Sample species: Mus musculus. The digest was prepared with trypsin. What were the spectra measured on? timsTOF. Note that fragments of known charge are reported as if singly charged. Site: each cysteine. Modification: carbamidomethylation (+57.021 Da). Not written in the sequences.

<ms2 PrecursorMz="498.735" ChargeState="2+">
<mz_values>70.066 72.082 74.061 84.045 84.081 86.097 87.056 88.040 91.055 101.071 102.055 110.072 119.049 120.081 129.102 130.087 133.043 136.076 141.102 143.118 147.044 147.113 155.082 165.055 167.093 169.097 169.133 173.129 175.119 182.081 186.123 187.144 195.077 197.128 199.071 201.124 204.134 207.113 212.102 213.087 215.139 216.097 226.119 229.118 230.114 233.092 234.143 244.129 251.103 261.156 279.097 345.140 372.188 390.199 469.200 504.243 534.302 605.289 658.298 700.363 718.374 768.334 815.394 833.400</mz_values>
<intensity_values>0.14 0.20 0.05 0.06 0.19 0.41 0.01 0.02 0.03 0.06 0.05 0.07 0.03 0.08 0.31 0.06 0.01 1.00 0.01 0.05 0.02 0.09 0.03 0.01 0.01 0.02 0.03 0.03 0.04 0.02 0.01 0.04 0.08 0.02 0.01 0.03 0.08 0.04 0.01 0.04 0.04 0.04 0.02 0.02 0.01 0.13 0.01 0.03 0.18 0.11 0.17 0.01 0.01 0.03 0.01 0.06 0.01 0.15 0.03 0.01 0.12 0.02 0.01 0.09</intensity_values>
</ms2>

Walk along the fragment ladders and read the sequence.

Precursor m/z 498.735, charge 2+, neutral mass 995.455 Da.

y ladder from the C-terminus, baseline water + proton = 19.018:
y1 147.113: +128.095 = K
y2 261.156: +114.043 = N
y3 390.199: +129.043 = E
y4 504.243: +114.044 = N
y5 605.289: +101.046 = T
y6 718.374: +113.085 = L/I
y7 833.400: +115.026 = D
The whole peptide (MH+) lies 163.06 above the last y ion, matching Y

Peptide: YDLTNENK | calculated mass: 995.456 Da. These steps cannot tell L from I.

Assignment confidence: 99%
Annotation:
74.061  T immonium
84.045  E-18 immonium
84.081  K-17 immonium
86.097  L/I immonium
87.056  N immonium
88.040  D immonium
102.055  E immonium
129.102  y1-18
130.087  y1-17
136.076  Y immonium
147.113  y1
187.144  int(LT-28)
197.128  int(LT-18)
201.124  int(DL-28)
215.139  int(LT)
216.097  int(TN)
229.118  int(DL)
244.129  y2-17
251.103  a2
261.156  y2
279.097  b2
345.140  int(TNE)
372.188  y3-18
390.199  y3
504.243  y4
605.289  y5
700.363  y6-18
718.374  y6
815.394  y7-18
833.400  y7